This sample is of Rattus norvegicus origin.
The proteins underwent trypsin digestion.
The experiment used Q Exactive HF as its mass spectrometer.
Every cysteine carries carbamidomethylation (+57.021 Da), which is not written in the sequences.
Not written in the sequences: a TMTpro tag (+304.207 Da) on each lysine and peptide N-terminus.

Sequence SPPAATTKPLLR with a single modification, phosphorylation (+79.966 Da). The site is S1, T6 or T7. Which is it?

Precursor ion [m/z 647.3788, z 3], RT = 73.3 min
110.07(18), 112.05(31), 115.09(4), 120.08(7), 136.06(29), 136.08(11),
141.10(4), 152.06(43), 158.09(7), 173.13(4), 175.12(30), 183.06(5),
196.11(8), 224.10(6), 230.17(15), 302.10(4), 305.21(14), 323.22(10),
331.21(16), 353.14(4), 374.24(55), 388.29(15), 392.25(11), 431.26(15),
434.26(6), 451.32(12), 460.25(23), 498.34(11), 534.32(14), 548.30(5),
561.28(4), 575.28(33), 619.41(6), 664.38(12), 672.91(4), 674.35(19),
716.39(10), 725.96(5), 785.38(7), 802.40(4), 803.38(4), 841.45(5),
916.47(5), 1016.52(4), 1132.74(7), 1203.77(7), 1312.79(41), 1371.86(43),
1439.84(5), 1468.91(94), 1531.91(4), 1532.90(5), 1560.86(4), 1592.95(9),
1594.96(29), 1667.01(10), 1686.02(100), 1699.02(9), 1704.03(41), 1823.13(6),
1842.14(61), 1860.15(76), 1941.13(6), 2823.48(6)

Ion evidence (y8 at 1203.77, y10 at 1371.86 and y11 at 1468.91) fits S1, not T6. Take y8 at 1203.77, y10 at 1371.86 and y11 at 1468.91: this evidence fits S1 and not T7. Site = S1; peptide = S(+79.97)PPAATTKPLLR.

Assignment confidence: very high
Fragment matches: y11 (1468.91) | y10 (1371.86) | y1 (175.12) | intact tag (305.21) | y4 (498.34) | y1-NH3 (158.09) | y8 (1203.77) | y7 (1132.74) | y11-H2O^2+ (725.96) | b8-H3PO4^2+ (672.91)